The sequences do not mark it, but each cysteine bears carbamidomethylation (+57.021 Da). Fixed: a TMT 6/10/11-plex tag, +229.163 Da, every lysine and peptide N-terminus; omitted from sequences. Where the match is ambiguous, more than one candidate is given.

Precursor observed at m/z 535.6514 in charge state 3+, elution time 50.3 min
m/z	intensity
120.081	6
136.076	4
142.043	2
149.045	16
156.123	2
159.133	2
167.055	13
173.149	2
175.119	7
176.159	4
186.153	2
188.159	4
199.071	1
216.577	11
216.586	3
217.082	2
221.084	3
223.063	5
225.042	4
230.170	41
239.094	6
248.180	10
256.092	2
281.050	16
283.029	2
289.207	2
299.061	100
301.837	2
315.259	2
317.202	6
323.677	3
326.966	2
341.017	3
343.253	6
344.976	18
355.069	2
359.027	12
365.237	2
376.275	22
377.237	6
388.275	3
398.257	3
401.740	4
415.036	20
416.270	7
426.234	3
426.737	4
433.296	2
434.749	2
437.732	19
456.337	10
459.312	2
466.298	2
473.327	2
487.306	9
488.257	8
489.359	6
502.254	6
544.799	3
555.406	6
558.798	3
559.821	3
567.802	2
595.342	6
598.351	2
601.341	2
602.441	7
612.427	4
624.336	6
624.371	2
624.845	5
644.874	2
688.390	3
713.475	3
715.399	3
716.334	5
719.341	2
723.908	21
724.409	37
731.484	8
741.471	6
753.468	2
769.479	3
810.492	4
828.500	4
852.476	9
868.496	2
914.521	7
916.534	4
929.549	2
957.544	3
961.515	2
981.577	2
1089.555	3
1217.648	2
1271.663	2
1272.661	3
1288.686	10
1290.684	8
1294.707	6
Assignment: SVAHIDELIK with a sodium ion in place of a proton (+21.982 Da) (unlocalised)
Match confidence: 0.90
Source protein: Hemocyanin type 1 (A0A7R6RYX0)
Position in protein: 1975-1984
Precursor neutral mass: 1603.932 Da
Annotation: intact tag (230.170) | a1 (289.207) | b1 (317.202) | y1 (376.275) | y4 2+ (377.237) | a2 (388.275) | b2-H2O (398.257) | b2 (416.270) | y5-NH3 2+ (426.234) | b6 2+ (426.737) | y5 2+ (434.749) | a3 (459.312) | b3 (487.306) | y2 (489.359) | b7 2+ (502.254) | b8 2+ (558.798) | y7 2+ (559.821) | y8 2+ (595.342) | y3 (602.441) | b4 (624.371) | y9 2+ (644.874) | y4 (753.468) | b6 (852.476) | y5 (868.496) | y6 (981.577)

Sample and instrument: The origin of the sample is Haliotis discus hannai. Recorded for this sample: run type: fraction series; material: cerebral ganglion; time of day: 00:00 (group D) and 12:00 (group L) mixed in TMT set. The digesting enzyme was trypsin. Recorded with HCD fragmentation (instrument: LTQ FT).